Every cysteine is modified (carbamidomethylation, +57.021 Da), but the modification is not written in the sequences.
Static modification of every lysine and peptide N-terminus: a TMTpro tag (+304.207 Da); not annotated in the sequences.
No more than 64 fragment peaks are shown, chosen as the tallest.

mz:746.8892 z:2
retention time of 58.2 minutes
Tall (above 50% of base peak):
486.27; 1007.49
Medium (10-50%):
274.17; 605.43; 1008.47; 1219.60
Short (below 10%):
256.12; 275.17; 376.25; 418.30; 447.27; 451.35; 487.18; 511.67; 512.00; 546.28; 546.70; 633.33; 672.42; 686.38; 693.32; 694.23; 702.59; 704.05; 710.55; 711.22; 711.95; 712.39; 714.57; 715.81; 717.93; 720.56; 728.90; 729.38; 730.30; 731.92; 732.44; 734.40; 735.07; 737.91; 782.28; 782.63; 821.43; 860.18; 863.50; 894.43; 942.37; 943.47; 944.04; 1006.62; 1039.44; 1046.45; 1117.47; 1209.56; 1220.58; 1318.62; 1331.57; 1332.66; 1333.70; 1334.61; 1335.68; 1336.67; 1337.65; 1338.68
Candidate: AAWTSADPDVR (secure, 99%)
Theoretical neutral mass: 1491.7642 Da
Share of listed intensity explained: 68%
Bond coverage: 8 of 10
Species: Streptomyces formicae
Observed mass: 1491.764 Da
Residues whose order the peaks leave open: A6-D7, P8-D9
Assigned peaks:
y2-H2O 256.12
y2 274.17
b1 376.25
b2 447.27
y4 486.27
y4 M+1 487.18
a3 605.43
b3 633.33
y6 672.42
b4 734.40
prec-H2O^2 737.91
b5 821.43
b7 1007.49
b7 M+1 1008.47
y9 1046.45
y10 1117.47
b9 1219.60
b9 M+1 1220.58
b10 1318.62

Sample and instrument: Sample: Streptomyces formicae. Sample conditions: material: whole-cell biomass; medium: SFM agar; time: 5 days growth. Digest: trypsin. Run on Orbitrap Eclipse, fragmented with CID. Fragments were measured at unit resolution, so match them within 0.5 m/z.